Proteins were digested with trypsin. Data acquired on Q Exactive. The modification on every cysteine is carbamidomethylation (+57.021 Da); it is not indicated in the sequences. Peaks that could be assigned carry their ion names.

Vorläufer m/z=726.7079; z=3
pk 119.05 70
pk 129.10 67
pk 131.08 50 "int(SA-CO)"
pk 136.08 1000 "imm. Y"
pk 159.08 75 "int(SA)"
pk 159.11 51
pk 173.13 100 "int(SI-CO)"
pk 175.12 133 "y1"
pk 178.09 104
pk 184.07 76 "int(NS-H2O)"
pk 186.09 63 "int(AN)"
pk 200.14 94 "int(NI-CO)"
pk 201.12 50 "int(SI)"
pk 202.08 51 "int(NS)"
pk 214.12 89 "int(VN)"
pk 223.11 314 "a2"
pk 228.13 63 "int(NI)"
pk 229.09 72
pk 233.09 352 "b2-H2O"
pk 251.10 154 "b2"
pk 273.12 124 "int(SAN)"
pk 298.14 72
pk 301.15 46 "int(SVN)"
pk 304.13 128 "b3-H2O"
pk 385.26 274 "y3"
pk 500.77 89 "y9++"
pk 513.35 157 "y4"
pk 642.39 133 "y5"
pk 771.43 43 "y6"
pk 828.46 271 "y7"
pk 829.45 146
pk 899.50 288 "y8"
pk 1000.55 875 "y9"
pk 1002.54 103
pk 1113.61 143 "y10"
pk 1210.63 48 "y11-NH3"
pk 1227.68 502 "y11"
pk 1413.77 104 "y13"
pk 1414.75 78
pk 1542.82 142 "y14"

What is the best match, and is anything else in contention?
YSANSIESVNITAGEEKPIR
How sure: almost certain, 99%

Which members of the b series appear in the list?
b2.

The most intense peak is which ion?
The signal at m/z 136.08 corresponds to imm. Y, namely the immonium ion of tyrosine.